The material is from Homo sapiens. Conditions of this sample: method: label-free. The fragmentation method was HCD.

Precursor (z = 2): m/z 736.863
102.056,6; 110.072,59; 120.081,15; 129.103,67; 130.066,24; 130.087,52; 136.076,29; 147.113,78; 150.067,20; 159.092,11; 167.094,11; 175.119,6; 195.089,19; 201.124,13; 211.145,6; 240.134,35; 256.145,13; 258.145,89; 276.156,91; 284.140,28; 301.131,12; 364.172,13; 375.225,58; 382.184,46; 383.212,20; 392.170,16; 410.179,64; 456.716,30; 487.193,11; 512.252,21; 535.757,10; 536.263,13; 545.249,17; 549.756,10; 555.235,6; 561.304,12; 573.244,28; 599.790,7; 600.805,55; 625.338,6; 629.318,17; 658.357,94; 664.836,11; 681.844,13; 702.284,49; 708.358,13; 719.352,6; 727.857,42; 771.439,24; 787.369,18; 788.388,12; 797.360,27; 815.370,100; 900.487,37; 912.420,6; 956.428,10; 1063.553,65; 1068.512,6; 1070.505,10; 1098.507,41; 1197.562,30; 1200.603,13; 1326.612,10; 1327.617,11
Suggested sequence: GSAGHYELPWVEK
Assignment confidence: near certain, 99%
Close rivals: none
PTMs: none | Chemical formula: C68H97N17O20 | Calculated mass: 1471.7096 Da | Share of listed intensity explained: 87% | From protein: Replication factor C subunit 2 (RFC2, P35250) | Taxon: Homo sapiens | Precursor neutral mass: 1471.711 Da | Order taken from the database: none
Peak annotations:
102.056,6 [Imm-E]; 110.072,59 [Imm-H]; 120.081,15 [unknown]; 129.103,67 [y1-H2O]; 130.066,24 [unknown]; 130.087,52 [y1-NH3]; 136.076,29 [Imm-Y]; 147.113,78 [y1]; 150.067,20 [unknown]; 159.092,11 [Imm-W]; 167.094,11 [int GH-CO]; 175.119,6 [unknown]; 195.089,19 [int GH]; 201.124,13 [unknown]; 211.145,6 [int LP]; 240.134,35 [unknown]; 256.145,13 [int PW-CO]; 258.145,89 [y2-H2O]; 276.156,91 [y2]; 284.140,28 [int PW]; 301.131,12 [int HY]; 364.172,13 [unknown]; 375.225,58 [y3]; 382.184,46 [a5]; 383.212,20 [unknown]; 392.170,16 [b5-H2O]; 410.179,64 [b5]; 456.716,30 [b9^2]; 487.193,11 [int GHYE]; 512.252,21 [int PWVE]; 535.757,10 [unknown]; 536.263,13 [unknown]; 545.249,17 [a6]; 549.756,10 [b10^2]; 555.235,6 [b6-H2O]; 561.304,12 [y4]; 573.244,28 [b6]; 599.790,7 [unknown]; 600.805,55 [y9^2]; 625.338,6 [unknown]; 629.318,17 [y10^2]; 658.357,94 [y5]; 664.836,11 [y11^2]; 681.844,13 [unknown]; 702.284,49 [b7]; 708.358,13 [y12^2]; 719.352,6 [unknown]; 727.857,42 [precursor-H2O^2]; 771.439,24 [y6]; 787.369,18 [a8]; 788.388,12 [unknown]; 797.360,27 [b8-H2O]; 815.370,100 [b8]; 900.487,37 [y7]; 912.420,6 [b9]; 956.428,10 [unknown]; 1063.553,65 [y8]; 1068.512,6 [unknown]; 1070.505,10 [a10]; 1098.507,41 [b10]; 1197.562,30 [b11]; 1200.603,13 [y9]; 1326.612,10 [b12]; 1327.617,11 [b12 13C]